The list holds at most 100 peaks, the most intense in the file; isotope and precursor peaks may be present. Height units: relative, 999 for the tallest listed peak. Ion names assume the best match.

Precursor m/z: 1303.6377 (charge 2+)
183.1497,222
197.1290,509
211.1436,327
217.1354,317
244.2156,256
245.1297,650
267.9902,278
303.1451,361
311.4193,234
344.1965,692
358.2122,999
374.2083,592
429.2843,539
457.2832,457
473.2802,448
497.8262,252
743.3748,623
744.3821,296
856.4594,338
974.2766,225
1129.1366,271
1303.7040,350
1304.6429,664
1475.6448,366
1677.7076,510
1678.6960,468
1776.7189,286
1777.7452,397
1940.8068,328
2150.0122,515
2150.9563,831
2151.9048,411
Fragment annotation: b2 197.1290; y2 303.1451; b3 344.1965; internal PFL 358.2122; internal PLY 374.2083; a4 429.2843; b4 457.2832; internal PLYV 473.2802; y6 743.3748; y6 iso1 744.3821; y7 856.4594; y14 1677.7076
Proposed peptide: VPFLPLYVTTC(cam)DNDDLPTLEFH
Confidence: very likely, 90%
Modified residues: carbamidomethylation on C11
Calculated monoisotopic mass: 2605.2410 Da
Precursor mass error: +7.6 ppm
Intensity explained: 45%
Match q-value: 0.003
Precursor neutral mass: 2605.261 Da
Cleavage: one end was not made by the enzyme
Residues whose order the peaks leave open: V1-P2, P5-V8, T9-D15, P17-E20, F21-H22

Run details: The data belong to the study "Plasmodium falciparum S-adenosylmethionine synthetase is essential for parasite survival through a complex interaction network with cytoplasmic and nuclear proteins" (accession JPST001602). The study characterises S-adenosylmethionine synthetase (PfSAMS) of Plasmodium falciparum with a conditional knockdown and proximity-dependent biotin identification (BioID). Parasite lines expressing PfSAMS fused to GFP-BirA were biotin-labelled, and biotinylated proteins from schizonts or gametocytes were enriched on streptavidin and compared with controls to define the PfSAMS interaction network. The sample: organism: Plasmodium falciparum; strain: NF54; extract: streptavidin pull-down of biotinylated proteins; method: nanoLC-MS/MS Orbitrap Exploris 480 DDA positive mode. The digestion used trypsin. The spectra were recorded with HCD fragmentation.